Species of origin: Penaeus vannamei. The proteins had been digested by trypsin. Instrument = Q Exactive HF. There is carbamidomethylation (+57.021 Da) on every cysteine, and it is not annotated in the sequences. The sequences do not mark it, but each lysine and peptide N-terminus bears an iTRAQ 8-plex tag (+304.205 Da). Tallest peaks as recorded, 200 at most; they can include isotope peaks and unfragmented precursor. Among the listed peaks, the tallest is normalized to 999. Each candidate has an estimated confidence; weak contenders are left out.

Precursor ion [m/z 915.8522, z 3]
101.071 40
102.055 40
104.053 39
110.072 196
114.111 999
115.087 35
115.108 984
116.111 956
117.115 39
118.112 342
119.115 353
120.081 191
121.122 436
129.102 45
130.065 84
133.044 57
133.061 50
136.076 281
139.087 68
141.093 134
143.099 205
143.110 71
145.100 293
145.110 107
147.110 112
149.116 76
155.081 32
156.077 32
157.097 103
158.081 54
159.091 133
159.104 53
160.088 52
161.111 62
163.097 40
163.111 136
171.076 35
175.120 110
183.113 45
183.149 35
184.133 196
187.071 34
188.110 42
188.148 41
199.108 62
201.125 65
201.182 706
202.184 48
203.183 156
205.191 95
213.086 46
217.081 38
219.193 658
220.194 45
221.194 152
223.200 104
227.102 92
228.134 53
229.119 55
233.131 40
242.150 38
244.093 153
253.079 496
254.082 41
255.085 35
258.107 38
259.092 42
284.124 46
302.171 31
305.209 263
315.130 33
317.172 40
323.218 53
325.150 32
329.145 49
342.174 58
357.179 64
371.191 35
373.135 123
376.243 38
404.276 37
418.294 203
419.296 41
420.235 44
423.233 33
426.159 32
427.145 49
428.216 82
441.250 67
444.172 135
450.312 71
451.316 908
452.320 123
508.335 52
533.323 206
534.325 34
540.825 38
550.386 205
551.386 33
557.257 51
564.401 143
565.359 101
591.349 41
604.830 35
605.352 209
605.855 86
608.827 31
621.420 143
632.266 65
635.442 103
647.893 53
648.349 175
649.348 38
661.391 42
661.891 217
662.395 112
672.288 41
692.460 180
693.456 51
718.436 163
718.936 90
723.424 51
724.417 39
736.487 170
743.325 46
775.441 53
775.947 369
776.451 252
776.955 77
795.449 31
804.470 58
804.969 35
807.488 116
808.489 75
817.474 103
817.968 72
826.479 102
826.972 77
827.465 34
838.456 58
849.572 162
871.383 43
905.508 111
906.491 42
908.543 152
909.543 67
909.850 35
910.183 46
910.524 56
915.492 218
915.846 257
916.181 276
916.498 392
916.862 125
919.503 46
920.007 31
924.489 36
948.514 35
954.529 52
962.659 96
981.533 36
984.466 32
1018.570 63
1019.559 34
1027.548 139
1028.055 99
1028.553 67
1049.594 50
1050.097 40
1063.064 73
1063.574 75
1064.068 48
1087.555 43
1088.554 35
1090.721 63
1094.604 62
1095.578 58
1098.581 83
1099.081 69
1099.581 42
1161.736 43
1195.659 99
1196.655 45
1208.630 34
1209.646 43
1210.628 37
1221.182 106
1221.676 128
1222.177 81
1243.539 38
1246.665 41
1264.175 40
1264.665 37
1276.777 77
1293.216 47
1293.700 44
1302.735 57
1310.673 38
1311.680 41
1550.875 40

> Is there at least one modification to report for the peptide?
No modifications to list.

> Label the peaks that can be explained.
451.316 -> y1 +K; 550.386 -> y2 +V; 621.420 -> y3 +A; 692.460 -> y4 +A; 807.488 -> y5 +D; 908.543 -> y6 +T; 1094.604 -> y7 +W; 1195.659 -> y8 +T; 1310.673 -> y9 +D; 1049.594 -> y13++; 418.294 -> b1 +I; 533.323 -> b2 +D; 648.349 -> b3 +D; 540.825 -> b4++ +K; 605.352 -> b5++ +E; 661.891 -> b6++ +L; 718.436 -> b7++ +I; 1550.875 -> b8 +D; 775.947 -> b8++; 826.479 -> b9++ +T; 919.503 -> b10++ +W; 1027.548 -> b12++ +TD; 1063.064 -> b13++ +A; 1098.581 -> b14++ +A; 817.474 -> b9-H2O++; 909.850 -> parent-H2O+++; 915.846 -> parent+++; 242.150 -> internal-AAV; 258.107 -> internal-DAA; 357.179 -> internal-DAAV; 102.055 -> imm E; 159.091 -> imm W; 114.111 -> reporter; 115.108 -> reporter; 116.111 -> reporter; 117.115 -> reporter; 118.112 -> reporter; 119.115 -> reporter; 121.122 -> reporter; 419.296 -> b1 13C; 452.320 -> y1 13C; 534.325 -> b2 13C; 551.386 -> y2 13C; 605.855 -> b5++ 13C; 649.348 -> b3 13C; 662.395 -> b6++ 13C; 693.456 -> y4 13C; 718.936 -> b7++ 13C; 776.451 -> b8++ 13C; 776.955 -> b8++ 13C2; 808.489 -> y5 13C; 909.543 -> y6 13C; 910.183 -> parent-H2O+++ 13C; 910.524 -> parent-H2O+++ 13C2; 916.181 -> parent+++ 13C; 920.007 -> b10++ 13C; 1028.055 -> b12++ 13C; 1028.553 -> b12++ 13C2; 1050.097 -> y13++ 13C; 1063.574 -> b13++ 13C; 1064.068 -> b13++ 13C2; 1099.081 -> b14++ 13C; 1099.581 -> b14++ 13C2; 1196.655 -> y8 13C; 1311.680 -> y9 13C

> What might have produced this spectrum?
IDDKELIDTWTDAAVK
Confidence: 99%

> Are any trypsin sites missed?
After K4; 1 in total.